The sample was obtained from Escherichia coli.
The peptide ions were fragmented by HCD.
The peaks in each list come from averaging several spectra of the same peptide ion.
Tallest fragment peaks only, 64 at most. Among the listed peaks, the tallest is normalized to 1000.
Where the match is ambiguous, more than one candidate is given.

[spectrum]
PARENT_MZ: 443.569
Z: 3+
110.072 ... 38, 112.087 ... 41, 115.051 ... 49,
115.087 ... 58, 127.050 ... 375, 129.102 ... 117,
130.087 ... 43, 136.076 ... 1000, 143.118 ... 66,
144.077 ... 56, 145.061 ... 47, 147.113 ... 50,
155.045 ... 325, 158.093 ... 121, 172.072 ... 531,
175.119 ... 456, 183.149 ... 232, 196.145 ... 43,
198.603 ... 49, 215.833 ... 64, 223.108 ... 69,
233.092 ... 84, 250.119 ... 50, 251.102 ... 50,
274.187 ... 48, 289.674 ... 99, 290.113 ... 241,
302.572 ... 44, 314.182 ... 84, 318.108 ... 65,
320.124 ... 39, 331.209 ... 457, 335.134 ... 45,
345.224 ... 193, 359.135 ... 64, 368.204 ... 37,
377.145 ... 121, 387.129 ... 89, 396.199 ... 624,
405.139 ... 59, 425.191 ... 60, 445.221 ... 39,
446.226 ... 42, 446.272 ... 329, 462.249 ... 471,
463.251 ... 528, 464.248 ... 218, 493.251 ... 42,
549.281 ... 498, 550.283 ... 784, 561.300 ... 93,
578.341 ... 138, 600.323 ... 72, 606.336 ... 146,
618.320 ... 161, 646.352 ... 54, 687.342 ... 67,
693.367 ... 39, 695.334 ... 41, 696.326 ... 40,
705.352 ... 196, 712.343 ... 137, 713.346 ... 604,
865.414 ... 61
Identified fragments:
175.119 y1
345.224 y3
446.272 y4
561.300 y5
618.320 y6
705.352 y7
600.323 y12^2
158.093 y1-NH3
687.342 y7-H2O
396.199 b4-H2O
198.603 b4-H2O^2
493.251 b5-H2O
606.336 b6-H2O
693.367 b7-H2O
865.414 b9-H2O
112.087 immonium R-NH3
Likeliest peptide: EGARPISGDTGLR (near certain, 99%)
Calculated mass: 1327.6844 Da | Matched intensity: 24% | Bonds covered: 7 of 12 | Protein: Phosphomannomutase (manB, P24175) | Residues: 112-124 | Order not shown by the fragments: G2-I6, G11-L12